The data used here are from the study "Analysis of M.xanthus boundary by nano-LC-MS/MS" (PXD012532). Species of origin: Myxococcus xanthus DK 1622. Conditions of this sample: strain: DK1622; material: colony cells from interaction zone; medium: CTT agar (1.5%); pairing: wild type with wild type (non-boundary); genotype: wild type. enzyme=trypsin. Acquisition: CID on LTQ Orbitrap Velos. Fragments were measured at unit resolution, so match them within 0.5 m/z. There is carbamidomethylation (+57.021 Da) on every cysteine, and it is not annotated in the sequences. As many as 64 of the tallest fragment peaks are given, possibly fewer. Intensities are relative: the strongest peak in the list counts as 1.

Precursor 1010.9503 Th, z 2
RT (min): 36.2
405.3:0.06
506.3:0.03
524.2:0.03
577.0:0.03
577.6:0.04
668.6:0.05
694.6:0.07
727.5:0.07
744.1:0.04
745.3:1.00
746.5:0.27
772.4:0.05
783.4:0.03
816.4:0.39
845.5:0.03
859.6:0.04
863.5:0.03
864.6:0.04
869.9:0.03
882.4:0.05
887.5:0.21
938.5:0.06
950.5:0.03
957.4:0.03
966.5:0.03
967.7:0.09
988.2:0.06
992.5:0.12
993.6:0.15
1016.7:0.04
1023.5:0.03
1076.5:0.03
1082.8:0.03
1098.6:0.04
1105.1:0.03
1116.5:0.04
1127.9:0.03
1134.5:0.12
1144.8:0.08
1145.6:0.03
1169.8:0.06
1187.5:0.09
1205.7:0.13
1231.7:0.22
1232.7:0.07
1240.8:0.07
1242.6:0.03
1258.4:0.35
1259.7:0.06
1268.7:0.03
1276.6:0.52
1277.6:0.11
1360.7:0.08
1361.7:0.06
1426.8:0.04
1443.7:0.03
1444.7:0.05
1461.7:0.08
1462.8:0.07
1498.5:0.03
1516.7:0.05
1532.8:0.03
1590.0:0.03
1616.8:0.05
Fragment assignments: 405.3 is y3; 506.3 is y4; 727.5 is y7-H2O; 745.3 is y7; 746.5 is y7 isotope; 772.4 is b9-H2O; 816.4 is y8; 882.4 is y18++; 887.5 is y9; 1016.7 is y10; 1116.5 is b12-H2O; 1134.5 is b12; 1187.5 is b13-H2O; 1205.7 is b13; 1231.7 is y12; 1232.7 is y12 isotope; 1258.4 is b14-H2O; 1276.6 is b14; 1277.6 is b14 isotope; 1360.7 is y13; 1361.7 is y13 isotope; 1443.7 is y14-H2O; 1461.7 is y14; 1462.8 is y14 isotope; 1532.8 is y15; 1616.8 is b18
Likeliest peptide: GAESSGATESQEAAPAATEEK (0.99)
Mods: none | Molecular formula: C80H129N23O38 | Precursor error: -0.4 ppm | Explained intensity: 70% | Bonds covered: 11 of 20 | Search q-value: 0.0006 | Taxon: Myxococcus xanthus | Neutral mass: 2019.886 Da | Specificity: one end was not made by the enzyme